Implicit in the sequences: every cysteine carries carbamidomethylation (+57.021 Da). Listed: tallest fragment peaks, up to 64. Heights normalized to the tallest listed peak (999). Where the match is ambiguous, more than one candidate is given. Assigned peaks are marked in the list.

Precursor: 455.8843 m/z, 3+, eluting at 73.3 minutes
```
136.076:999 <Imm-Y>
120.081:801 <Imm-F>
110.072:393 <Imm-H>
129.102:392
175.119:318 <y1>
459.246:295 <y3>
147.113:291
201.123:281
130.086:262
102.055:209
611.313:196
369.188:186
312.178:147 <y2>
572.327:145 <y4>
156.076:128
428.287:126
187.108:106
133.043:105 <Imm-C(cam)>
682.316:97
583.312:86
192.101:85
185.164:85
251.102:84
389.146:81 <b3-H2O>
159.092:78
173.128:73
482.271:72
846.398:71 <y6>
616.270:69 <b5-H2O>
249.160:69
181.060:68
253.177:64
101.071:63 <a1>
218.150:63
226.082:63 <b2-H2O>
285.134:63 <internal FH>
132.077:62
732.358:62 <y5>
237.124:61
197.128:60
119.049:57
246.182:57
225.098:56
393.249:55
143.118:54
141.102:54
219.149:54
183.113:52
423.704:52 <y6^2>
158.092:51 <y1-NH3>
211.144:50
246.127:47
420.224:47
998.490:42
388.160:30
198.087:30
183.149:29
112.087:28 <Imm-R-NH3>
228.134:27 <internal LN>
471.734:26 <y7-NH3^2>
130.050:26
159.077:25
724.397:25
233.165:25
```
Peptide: QDYLNCLFHR
Chance of being right: 99%
Modifications: only the fixed ones
Elemental formula: C60H88N18O17S
Bond coverage: 6 of 9
Protein: FAD-dependent oxidoreductase domain-containing protein 1 (PANT1444_LOCUS49, A0A7S0DV94)
Position in protein: 344-353
Taxon: Phaeocystis antarctica
Precursor neutral mass: 1364.631 Da

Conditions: organism=Phaeocystis antarctica. For digestion, trypsin was used. Spectrometer: Q Exactive.